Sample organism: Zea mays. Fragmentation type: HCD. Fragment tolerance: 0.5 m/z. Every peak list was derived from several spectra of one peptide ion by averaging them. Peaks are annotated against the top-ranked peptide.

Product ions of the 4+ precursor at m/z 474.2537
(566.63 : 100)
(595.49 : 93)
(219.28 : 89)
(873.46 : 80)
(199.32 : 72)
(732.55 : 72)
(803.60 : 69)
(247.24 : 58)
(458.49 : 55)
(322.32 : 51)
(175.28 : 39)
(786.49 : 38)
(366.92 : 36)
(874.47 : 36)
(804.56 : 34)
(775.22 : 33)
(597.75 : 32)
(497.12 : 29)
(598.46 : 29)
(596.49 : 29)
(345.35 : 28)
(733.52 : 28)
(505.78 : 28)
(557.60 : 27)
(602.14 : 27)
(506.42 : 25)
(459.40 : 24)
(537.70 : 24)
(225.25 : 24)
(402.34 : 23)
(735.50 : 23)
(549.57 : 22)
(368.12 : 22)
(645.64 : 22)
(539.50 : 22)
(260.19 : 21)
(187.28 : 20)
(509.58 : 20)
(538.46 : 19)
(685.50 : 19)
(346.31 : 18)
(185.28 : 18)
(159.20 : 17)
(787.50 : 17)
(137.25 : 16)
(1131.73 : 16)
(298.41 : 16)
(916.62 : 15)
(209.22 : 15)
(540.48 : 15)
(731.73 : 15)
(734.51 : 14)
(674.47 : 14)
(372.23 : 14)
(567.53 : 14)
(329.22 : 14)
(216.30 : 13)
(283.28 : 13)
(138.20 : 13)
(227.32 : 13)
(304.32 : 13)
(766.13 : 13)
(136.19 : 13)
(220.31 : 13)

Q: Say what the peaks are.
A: 175.28 [y1]; 345.35 [y3]; 458.49 [y4]; 595.49 [y5]; 298.41 [y5++]; 732.55 [y6]; 366.92 [y6++]; 803.60 [y7]; 916.62 [y8]; 509.58 [y9++]; 1131.73 [y11]; 566.63 [y11++]; 602.14 [y12++]; 645.64 [y13++]; 731.73 [y15++]; 775.22 [y16++]; 247.24 [b2]; 557.60 [y11-H2O++]; 674.47 [b7-H2O]; 219.28 [a2]; 735.50 [a8]; 596.49 [y5 isotope]; 733.52 [y6 isotope]; 804.56 [y7 isotope]

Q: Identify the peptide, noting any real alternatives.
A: VFVSGDSAGGTIAHHLAVR (very high, 99%)

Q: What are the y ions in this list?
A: y1, y3, y4, y5, y6, y7, y8, y9, y11, y12, y13, y15 and y16.

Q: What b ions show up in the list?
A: b2.